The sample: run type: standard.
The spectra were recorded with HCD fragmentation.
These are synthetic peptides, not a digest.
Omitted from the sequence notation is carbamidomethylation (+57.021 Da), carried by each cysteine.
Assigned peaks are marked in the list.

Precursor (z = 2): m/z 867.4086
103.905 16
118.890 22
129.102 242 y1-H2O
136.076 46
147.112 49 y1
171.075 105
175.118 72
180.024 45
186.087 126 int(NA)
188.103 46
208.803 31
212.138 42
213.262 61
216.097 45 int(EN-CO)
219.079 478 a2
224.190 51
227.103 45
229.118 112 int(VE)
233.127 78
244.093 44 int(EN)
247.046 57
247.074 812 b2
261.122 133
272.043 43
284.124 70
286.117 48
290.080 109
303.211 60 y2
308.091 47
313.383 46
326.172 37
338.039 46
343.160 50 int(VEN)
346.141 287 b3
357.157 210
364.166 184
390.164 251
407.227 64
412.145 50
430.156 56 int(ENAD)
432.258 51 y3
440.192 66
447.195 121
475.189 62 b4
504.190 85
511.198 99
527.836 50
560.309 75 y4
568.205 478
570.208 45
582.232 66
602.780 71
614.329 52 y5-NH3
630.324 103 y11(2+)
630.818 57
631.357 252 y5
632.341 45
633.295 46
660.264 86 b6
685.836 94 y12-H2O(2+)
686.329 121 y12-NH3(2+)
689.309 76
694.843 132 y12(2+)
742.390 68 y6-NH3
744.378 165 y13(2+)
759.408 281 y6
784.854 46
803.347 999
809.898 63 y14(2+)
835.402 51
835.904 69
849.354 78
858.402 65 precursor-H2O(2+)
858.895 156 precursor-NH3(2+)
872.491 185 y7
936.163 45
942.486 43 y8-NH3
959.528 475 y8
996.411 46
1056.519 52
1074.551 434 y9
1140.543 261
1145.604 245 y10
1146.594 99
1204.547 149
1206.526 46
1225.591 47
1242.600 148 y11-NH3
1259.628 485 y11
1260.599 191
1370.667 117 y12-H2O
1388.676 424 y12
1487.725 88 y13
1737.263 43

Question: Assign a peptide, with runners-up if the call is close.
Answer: DMVENADSLQAQERK (0.99)

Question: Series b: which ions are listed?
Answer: b2, b3, b4 and b6.

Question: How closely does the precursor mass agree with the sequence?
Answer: The deviation from the calculated m/z of 867.4098 is -1.4 ppm.

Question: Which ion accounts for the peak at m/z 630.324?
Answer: m/z 630.324 corresponds to y11(2+), i.e. the last 11 residues (NADSLQAQERK), charge 2+.